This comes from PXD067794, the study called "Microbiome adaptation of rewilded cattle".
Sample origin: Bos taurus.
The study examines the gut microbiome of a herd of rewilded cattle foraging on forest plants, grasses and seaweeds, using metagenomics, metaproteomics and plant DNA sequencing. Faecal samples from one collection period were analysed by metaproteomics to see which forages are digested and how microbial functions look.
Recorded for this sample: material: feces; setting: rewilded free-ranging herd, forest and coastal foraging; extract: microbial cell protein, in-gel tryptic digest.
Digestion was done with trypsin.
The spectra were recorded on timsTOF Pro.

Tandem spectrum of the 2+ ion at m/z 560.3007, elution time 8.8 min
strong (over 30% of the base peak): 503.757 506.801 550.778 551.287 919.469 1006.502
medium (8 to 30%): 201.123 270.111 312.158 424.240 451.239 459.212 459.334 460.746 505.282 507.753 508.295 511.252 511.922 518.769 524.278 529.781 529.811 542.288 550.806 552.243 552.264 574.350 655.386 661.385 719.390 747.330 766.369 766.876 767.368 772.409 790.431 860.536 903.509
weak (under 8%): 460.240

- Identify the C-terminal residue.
  Lysine (K).

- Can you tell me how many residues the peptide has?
  10 residues long.

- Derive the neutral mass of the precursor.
  The m/z less the proton mass (1.00728), all multiplied by 2, is 1118.587 Da.

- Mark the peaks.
  201.12 b2
312.16 b3-H2O
451.24 y8-H2O²⁺
459.21 b4
459.33 y4
460.24 y8²⁺
460.75 y8²⁺ isotope
503.76 y9²⁺
551.29 precursor-H2O²⁺
574.35 y5
661.39 y6
772.41 y7-H2O
790.43 y7
919.47 y8
1006.50 y9

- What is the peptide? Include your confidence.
  ISEESDAKLK, confident